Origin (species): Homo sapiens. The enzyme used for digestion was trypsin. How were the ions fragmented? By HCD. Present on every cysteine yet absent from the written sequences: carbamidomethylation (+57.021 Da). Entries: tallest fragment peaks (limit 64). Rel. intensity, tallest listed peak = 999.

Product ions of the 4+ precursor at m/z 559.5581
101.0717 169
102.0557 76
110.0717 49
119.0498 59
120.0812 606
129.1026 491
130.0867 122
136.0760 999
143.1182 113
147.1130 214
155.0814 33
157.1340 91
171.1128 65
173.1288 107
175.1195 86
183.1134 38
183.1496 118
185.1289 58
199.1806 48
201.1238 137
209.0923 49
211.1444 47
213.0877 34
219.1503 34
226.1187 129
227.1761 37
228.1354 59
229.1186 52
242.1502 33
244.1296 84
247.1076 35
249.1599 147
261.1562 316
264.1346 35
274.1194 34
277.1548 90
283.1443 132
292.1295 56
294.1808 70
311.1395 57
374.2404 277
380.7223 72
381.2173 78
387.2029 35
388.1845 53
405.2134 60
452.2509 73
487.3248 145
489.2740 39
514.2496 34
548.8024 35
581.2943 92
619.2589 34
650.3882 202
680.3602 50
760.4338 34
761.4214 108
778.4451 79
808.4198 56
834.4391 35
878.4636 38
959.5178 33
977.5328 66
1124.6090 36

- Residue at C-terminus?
  Lysine (K).

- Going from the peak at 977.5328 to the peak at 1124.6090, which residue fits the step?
  The difference is 147.0762, which corresponds to phenylalanine (F), residue mass 147.0684.

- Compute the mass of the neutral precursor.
  The expression (m/z − 1.00728) × 4 evaluates to 2234.203 Da.

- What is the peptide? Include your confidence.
  KVKYEETVFYGLQYILNK, high, 99%

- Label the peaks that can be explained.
  * 147.11 = y1+
* 261.16 = y2+
* 374.24 = y3+
* 487.32 = y4+
* 650.39 = y5+
* 778.45 = y6+
* 878.46 = b7+
* 977.53 = b8+
* 489.27 = b8++
* 1124.61 = b9+
* 129.10 = y1-H2O+
* 130.09 = y1-NH3+
* 244.13 = y2-NH3+
* 761.42 = y6-NH3+
* 381.22 = y6-NH3++
* 211.14 = b2-NH3+
* 959.52 = b8-H2O+
* 143.12 = internal GL-CO
* 171.11 = internal GL
* 173.13 = internal TV-CO
* 183.11 = internal TV-H2O
* 199.18 = internal IL-CO
* 201.12 = internal TV
* 227.18 = internal IL
* 228.14 = internal LN
* 242.15 = internal LQ
* 249.16 = internal YI-CO
* 264.13 = internal QY-CO
* 277.15 = internal YI
* 283.14 = internal FY-CO
* 292.13 = internal QY
* 311.14 = internal FY
* 405.21 = internal LQY
* 101.07 = imm. Q
* 102.06 = imm. E
* 120.08 = imm. F
* 136.08 = imm. Y

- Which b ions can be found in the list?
  b7, b8 and b9.